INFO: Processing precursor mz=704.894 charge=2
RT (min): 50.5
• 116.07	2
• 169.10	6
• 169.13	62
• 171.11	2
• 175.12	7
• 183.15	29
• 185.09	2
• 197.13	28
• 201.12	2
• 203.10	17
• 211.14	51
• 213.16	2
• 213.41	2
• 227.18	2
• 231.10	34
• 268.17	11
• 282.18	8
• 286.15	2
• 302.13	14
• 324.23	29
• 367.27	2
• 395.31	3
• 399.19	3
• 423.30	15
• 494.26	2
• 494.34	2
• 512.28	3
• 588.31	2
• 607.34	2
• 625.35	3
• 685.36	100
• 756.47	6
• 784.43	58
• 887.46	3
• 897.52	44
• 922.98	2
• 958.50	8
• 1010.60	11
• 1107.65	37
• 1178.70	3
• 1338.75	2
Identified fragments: 175.12 (y1 +R) | 588.31 (y6) | 685.36 (y7 +P) | 784.43 (y8 +V) | 897.52 (y9 +I) | 1010.60 (y10 +L) | 1107.65 (y11 +P) | 1178.70 (y12 +A) | 231.10 (b2 +TE) | 302.13 (b3 +A) | 399.19 (b4 +P) | 512.28 (b5 +L) | 625.35 (b6 +I) | 494.26 (b5-18) | 607.34 (b6-18) | 203.10 (a2) | 169.10 (int AP) | 169.13 (int VP-28) | 183.15 (int PL-28) | 185.09 (int PS) | 197.13 (int VP) | 211.14 (int PL) | 213.16 (int IV) | 227.18 (int LI) | 282.18 (int APL) | 324.23 (int PLI) | 423.30 (int PLIV)
ID: TEAPLIVPSTAGPR, 99%
Elemental formula: C62H105N17O20 | Explained intensity: 92% | Cleavages seen: 8 of 13 | Precursor neutral mass: 1407.773 Da | Stretches of unproven order: T1-E2, S9-P13

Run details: This one is from Microbacterium sp. Sample details: strain: HG3. Protein cleavage by trypsin. The measurements were made on Q Exactive HF.